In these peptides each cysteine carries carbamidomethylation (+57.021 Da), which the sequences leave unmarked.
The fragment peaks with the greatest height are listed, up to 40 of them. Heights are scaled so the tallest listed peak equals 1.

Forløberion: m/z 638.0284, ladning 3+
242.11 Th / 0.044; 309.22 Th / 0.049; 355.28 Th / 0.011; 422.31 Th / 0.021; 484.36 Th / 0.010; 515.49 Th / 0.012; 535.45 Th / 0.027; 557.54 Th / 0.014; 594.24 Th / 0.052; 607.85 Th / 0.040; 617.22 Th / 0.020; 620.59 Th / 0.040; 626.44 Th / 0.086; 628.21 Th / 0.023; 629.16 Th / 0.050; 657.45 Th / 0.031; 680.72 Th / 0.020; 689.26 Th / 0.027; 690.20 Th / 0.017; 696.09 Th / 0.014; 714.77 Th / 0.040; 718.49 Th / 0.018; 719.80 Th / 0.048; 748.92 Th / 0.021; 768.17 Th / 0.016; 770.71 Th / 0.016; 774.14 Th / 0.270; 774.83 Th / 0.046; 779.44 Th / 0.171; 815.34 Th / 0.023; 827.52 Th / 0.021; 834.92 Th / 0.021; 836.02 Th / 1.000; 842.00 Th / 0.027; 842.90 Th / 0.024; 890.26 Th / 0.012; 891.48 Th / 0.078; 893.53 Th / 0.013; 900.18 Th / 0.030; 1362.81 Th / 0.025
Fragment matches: y3 +PGK[Label:13C(6)15N(2)] = 309.22; y4 +I = 422.31; y5 +I = 535.45; y11(2+) = 607.85; y12(2+) +V = 657.45; y13(2+) +D = 714.77; y14(2+) +E = 779.44; y15(2+) +L = 836.02; y16(2+) +Q = 900.18; b2 +LQ = 242.11; b3 +L = 355.28; b4 +E = 484.36; b12(2+) = 689.26; b15-H2O(2+) = 842.00
Peptide call: LQLEDVSENK[Label:13C(6)15N(2)]NVIIPGK[Label:13C(6)15N(2)] (secure)
Modifications: a heavy SILAC label on K10 and a heavy SILAC label on K17; Chemical formula: C71[13C]12H142N18[15N]4O28; Calculated monoisotopic mass: 1911.0648 Da; Backbone bonds with an ion: 9 of 16; Residues the ladder does not order: S7-V12, P15-K17

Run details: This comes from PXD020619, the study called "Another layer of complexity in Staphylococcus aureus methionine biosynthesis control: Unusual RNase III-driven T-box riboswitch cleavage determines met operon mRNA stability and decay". Species of origin: Staphylococcus aureus subsp. aureus str. Newman. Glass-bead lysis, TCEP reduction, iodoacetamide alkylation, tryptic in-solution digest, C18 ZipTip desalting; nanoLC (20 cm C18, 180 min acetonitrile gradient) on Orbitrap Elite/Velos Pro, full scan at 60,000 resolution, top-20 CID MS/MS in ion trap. The protease used was trypsin. Fragments were measured at unit resolution, so match them within 0.5 m/z.